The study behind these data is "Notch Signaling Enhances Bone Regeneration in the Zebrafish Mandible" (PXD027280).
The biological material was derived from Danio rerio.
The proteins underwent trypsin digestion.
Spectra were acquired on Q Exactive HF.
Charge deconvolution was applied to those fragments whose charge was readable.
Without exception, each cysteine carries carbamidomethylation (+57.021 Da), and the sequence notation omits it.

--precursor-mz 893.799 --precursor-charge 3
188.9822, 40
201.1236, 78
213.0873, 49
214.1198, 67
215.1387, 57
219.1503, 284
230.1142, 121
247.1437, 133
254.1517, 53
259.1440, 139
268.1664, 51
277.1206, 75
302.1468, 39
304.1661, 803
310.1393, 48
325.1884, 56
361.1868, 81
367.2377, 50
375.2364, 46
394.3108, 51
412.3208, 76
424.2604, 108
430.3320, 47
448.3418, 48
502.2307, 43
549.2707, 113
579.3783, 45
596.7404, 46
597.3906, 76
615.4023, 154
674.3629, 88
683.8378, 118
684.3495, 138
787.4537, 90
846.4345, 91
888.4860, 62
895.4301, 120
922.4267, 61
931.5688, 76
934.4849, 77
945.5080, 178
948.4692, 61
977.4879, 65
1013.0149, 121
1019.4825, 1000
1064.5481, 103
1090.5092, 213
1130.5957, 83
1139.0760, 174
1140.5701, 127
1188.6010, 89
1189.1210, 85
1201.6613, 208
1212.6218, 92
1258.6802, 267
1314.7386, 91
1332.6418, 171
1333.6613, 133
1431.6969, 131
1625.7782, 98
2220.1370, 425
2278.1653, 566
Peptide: GVFVGPVAVIDGHVLEAPPFESWEK (high)
Explained intensity: 41%
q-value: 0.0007
Protein match: Carboxylic ester hydrolase (si:ch211-71n6.4, A0A0R4IYT8)
Taxon: Danio rerio
Fragment annotation:
internal-PVA	268.17
b3	304.17
internal-GPVA	325.19
y4	549.27
b14^2+	674.36
y7	922.43
y8	1019.48
y9	1090.51
y21^2+	1139.08
y22^2+	1188.60
y11	1332.64
y12	1431.70
y14	1625.78
y20	2220.14